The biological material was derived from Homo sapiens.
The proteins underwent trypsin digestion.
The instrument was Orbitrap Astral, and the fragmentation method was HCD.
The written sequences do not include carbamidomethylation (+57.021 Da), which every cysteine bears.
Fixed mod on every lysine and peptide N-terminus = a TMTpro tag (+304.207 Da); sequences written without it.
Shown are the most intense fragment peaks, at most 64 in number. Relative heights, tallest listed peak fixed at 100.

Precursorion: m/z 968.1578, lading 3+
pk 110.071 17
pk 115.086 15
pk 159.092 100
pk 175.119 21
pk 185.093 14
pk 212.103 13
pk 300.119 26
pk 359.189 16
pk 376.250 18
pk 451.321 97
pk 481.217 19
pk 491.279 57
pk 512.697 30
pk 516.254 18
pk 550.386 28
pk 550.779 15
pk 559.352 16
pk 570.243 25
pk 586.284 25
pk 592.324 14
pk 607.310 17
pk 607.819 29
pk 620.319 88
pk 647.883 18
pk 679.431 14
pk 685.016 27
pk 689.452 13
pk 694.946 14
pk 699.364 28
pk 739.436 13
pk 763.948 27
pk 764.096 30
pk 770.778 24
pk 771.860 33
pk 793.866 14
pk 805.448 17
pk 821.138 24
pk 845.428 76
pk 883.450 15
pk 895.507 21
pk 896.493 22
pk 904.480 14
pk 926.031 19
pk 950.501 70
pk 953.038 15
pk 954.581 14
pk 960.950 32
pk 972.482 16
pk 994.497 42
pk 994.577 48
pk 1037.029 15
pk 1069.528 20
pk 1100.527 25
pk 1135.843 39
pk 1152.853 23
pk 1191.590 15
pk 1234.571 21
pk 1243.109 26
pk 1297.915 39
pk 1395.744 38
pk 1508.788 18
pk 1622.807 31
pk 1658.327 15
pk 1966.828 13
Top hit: ADEPQWSLYPSDSQVSEEVK
Probability: 0.99
Competing matches: none in contention
Molecular formula: C116[13C]14H198N26[15N]4O44
Calculated mass: 2901.4529 Da
Matched intensity: 37%
Backbone bonds with an ion: 10 of 19
Source protein: Secretogranin-1 (CHGB, P05060)
Position in protein: 134-153
Taxon: Homo sapiens
Observed mass: 2901.452 Da
Marked peaks: 159.092 W immonium | 300.119 int(PSD) | 376.250 b1 | 451.321 y1 | 491.279 b2 | 550.386 y2 | 592.324 a3 | 620.319 b3 | 679.431 y3 | 699.364 b4-H2O | 845.428 b5 | 895.507 y5 | 994.577 y6 | 1100.527 b7-H2O | 1508.788 y11